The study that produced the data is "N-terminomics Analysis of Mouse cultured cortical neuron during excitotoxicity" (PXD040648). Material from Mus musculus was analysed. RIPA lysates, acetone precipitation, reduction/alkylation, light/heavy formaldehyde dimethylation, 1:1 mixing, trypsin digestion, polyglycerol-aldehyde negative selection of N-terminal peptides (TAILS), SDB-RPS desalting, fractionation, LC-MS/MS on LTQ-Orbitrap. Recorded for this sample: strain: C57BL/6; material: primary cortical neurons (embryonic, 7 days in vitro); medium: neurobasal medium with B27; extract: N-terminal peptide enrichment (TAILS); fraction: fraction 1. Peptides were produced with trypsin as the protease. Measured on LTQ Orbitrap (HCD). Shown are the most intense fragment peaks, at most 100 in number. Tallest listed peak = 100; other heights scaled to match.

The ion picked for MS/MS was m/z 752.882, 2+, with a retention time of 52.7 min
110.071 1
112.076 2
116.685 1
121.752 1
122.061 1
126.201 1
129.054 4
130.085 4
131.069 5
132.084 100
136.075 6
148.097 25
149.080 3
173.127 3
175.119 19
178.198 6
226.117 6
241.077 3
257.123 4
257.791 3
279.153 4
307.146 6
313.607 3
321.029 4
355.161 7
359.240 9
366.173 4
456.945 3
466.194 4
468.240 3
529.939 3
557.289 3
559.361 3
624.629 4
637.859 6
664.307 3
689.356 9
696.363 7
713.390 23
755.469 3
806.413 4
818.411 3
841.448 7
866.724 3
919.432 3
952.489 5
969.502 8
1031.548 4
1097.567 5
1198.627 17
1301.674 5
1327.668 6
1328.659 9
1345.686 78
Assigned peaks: 132.084 = a1, 175.119 = y1, 226.117 = int(QP), 257.123 = int(QQ), 279.153 = a2, 307.146 = b2, 355.161 = int(PQE), 359.240 = y3, 468.240 = int(PQEL), 664.307 = b5, 696.363 = y6-NH3, 713.390 = y6, 841.448 = y7, 952.489 = y8-NH3, 969.502 = y8, 1097.567 = y9, 1198.627 = y10, 1327.668 = y11-H2O, 1328.659 = y11-NH3, 1345.686 = y11
Leading candidate: (+28.03)-MFTQQQPQELAR
Est. probability: 0.90
Molecular formula: C65H105N19O20S | Calculated mass: 1503.7504 Da | Share of listed intensity explained: 70% | Bonds covered: 8 of 11 | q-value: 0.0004 | Organism: Mus musculus | Order not shown by the fragments: P7-E9, L10-A11